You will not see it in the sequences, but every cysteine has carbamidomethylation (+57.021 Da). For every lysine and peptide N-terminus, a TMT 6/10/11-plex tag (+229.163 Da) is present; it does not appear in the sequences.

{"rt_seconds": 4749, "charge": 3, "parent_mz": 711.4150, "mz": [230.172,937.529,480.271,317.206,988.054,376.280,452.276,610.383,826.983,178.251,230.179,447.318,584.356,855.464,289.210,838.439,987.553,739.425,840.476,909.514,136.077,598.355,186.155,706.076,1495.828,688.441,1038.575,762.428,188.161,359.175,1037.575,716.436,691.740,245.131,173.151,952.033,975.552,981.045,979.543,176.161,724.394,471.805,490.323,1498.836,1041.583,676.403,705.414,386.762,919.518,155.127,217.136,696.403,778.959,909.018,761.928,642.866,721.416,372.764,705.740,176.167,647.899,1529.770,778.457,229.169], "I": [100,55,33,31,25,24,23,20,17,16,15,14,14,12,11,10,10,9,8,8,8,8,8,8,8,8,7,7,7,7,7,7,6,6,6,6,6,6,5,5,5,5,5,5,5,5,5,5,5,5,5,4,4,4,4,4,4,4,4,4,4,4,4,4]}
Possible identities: {"SYPFNKPTEYAK": 0.99}
Mods: only the fixed ones
Elemental formula: C92[13C]12H157N18[15N]3O26
Calculated mass: 2131.1922 Da
Mass error: +14.5 ppm
Intensity explained: 64%
Cleavages seen: 11 of 11
Protein match: FAD-dependent protein C-terminal domain-containing protein (Dhaf_1155, B8G0Z9)
Taxon: Desulfitobacterium hafniense
Observed mass: 2131.223 Da
Cleavage: one end was not made by the enzyme
Fragment ions: 136.077 (imm(Y)) | 217.136 (internal-PF-CO) | 230.172 (cleaved tag) | 245.131 (internal-PF) | 289.210 (a(1)) | 317.206 (b(1)) | 359.175 (internal-PFN) | 376.280 (y(1)) | 447.318 (y(2)) | 452.276 (a(2)) | 480.271 (b(2)) | 598.355 (b(6)++) | 610.383 (y(3)) | 647.899 (y(7)++) | 696.403 (y(8)-NH3++) | 705.414 (prec-H2O+++) | 705.740 (prec-NH3+++) | 706.076 (prec-NH3+++ iso1) | 716.436 (internal-PFNK) | 721.416 (y(4)-H2O) | 724.394 (b(4)) | 739.425 (y(4)) | 761.928 (b(9)++) | 778.457 (y(9)++) | 778.959 (y(9)++ iso1) | 826.983 (y(10)++) | 838.439 (b(5)) | 840.476 (y(5)) | 919.518 (y(6)-H2O) | 937.529 (y(6))

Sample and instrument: Material from Desulfitobacterium hafniense DCB-2 was analysed. Sample conditions: strain: DCB-2; material: cells; extract: OFF-Gel peptide fraction; fraction: 11. Protease: trypsin. Instrument: Orbitrap Fusion Lumos; fragmentation: HCD.